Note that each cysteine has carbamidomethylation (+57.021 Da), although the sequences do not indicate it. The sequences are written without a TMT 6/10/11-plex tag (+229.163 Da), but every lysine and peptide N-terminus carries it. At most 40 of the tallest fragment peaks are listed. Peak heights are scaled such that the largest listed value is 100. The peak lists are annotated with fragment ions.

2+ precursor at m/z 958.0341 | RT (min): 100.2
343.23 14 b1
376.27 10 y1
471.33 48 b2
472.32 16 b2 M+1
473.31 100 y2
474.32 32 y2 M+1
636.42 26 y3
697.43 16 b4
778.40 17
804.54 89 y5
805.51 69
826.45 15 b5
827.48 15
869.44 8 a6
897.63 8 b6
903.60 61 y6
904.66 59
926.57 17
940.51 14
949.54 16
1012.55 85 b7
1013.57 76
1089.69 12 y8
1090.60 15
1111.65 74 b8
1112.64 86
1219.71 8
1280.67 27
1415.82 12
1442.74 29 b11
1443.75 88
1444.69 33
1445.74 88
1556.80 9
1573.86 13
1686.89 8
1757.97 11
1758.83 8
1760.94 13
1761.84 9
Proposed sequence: LQPEEADVPAYPK (secure)
PTMs: only the fixed ones | Molecular formula: C82[13C]8H141N17[15N]2O26 | Calculated mass: 1914.0504 Da | Error: +1.7 ppm | Matched intensity: 48% | Bonds covered: 10 of 12 | From protein: Death-inducer obliterator 1 (DIDO1, Q9BTC0) | Residues: 1218-1230 | Taxon: Homo sapiens

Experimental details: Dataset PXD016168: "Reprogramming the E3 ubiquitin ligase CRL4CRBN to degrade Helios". The sample under study is from Homo sapiens. Conditions of this sample: run type: fraction series; strain: Jurkat; material: cells; health: T-cell acute lymphoblastic leukemia cell line; time: 4 hours; tmt channels: vehicle (DMSO) x3, ALV1 1 µM, ALV2 1 µM; fraction: 7. Proteins were digested with trypsin. Precursors were fragmented using CID; instrument: Orbitrap Fusion Lumos. Fragment m/z values are accurate only to about 0.5.